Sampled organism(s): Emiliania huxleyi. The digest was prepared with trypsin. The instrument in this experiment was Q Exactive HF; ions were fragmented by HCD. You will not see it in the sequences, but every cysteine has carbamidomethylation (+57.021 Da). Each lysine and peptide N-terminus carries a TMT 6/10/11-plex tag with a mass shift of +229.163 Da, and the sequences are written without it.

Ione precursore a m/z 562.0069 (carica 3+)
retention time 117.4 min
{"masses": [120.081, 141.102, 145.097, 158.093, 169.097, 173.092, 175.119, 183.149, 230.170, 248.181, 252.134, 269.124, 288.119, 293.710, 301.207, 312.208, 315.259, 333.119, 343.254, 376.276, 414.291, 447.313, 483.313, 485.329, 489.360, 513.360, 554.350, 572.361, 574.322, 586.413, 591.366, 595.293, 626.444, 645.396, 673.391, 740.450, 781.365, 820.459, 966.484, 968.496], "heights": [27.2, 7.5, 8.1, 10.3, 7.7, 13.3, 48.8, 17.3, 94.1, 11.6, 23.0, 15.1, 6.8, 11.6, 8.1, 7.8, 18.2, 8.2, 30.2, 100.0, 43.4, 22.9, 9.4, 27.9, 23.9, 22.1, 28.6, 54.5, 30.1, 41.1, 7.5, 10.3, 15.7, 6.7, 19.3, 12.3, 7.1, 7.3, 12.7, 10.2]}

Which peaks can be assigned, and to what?
376.276 y1, 489.360 y2, 586.413 y3, 293.710 y3 2+, 343.254 b1, 414.291 b2, 485.329 b3, 572.361 b4, 740.450 b6, 554.350 b4-H2O, 315.259 a1, 141.102 internal-PA-CO, 145.097 internal-AT-CO, 169.097 internal-PA, 173.092 internal-AT, 288.119 internal-TAD, 230.170 intact tag

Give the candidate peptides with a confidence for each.
LAASPATADAPIK (near certain, 99%)

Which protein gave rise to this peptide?
Heat shock protein 70 (EMIHUDRAFT_434946, R1EVT4), residues 823 to 835 (shared; other genes: 1).

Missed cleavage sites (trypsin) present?
None.

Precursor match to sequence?
Calculated m/z: 562.0064; error: +1.0 ppm.